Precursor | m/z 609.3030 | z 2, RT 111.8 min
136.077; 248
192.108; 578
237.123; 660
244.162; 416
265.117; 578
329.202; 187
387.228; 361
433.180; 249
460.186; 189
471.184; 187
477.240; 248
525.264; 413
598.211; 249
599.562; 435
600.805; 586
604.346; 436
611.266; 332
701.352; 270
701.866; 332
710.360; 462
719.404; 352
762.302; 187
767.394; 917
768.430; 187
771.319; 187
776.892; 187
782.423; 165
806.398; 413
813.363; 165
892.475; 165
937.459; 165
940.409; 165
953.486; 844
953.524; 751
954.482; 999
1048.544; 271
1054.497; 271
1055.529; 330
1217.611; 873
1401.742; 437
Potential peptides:
* YTWYNFVPK | 99%
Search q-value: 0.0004; Organism: Fasciola hepatica; Measured neutral mass: 1216.591 Da
Fragment ions: immonium Y (136.077), a2 (237.123), y2 (244.162), b2 (265.117), b3-H2O (433.180), y7^2 (477.240), y5 (604.346), y6 (767.394), y7 (953.486), y7 13C (954.482)

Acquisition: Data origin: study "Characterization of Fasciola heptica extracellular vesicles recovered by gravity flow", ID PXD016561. Biological source: Fasciola hepatica. The sample: material: extracellular vesicles from excretory-secretory products; time: adult stage, 5 h culture; extract: gravity flow dialysis isolation. The enzyme used for digestion was trypsin.